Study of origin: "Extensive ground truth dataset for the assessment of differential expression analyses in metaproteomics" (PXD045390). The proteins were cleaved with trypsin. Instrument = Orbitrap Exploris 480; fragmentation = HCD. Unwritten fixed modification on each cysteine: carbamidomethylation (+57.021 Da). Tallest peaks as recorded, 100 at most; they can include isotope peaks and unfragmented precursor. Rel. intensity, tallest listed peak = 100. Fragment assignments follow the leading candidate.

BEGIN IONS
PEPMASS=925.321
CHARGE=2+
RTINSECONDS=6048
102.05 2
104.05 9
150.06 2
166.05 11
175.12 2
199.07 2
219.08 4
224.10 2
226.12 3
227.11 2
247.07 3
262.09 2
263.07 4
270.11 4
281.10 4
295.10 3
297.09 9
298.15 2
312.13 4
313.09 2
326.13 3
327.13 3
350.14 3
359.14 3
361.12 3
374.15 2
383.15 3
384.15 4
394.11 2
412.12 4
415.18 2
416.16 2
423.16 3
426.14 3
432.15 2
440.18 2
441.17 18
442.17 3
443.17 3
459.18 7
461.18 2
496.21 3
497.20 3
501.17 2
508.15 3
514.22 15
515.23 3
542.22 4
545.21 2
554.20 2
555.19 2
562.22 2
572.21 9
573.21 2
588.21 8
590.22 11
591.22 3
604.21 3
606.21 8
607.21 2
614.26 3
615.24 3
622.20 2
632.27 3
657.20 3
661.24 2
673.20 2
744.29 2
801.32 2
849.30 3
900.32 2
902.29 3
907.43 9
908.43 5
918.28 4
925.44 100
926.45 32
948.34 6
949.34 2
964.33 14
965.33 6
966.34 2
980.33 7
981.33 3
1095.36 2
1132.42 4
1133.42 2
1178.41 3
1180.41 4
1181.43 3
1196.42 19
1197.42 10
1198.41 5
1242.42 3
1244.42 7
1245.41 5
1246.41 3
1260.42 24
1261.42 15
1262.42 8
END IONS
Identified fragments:
  166.05 y1+ +M(ox)
  297.09 y2+ +M
  412.12 y3+ +D
  657.20 y6+ +GGM
  918.28 y9+ +GGM(ox)
  1260.42 y13+
  459.18 b6+
  590.22 b7+ +M
  744.29 b9+ +PG
  801.32 b10+ +G
  394.11 y3-H2O+
  1196.42 y13-CH4SO+
  1242.42 y13-H2O+
  199.07 b2-H2O+
  270.11 b3-H2O+
  327.13 b4-H2O+
  384.15 b5-H2O+
  441.17 b6-H2O+
  572.21 b7-H2O+
  102.05 a1+
  562.22 a7+
  262.09 int(GGM(ox))
  361.12 int(GGMD)
  104.05 imm. M
  573.21 b7-H2O+ M+1
  591.22 b7+ M+1
  1197.42 y13-CH4SO+ M+1
  1261.42 y13+ M+1
  1262.42 y13+ M+2
Plausible peptides:
- ESAGGGMPGGMGGM(ox)GGMDMM(ox) (prob. 0.70)
- ESAGGGMPGGMGGM(ox)GGMDM(ox)M (prob. 0.10)
- ESAGGGMPGGMGGMGGM(ox)DMM(ox) (prob. 0.10)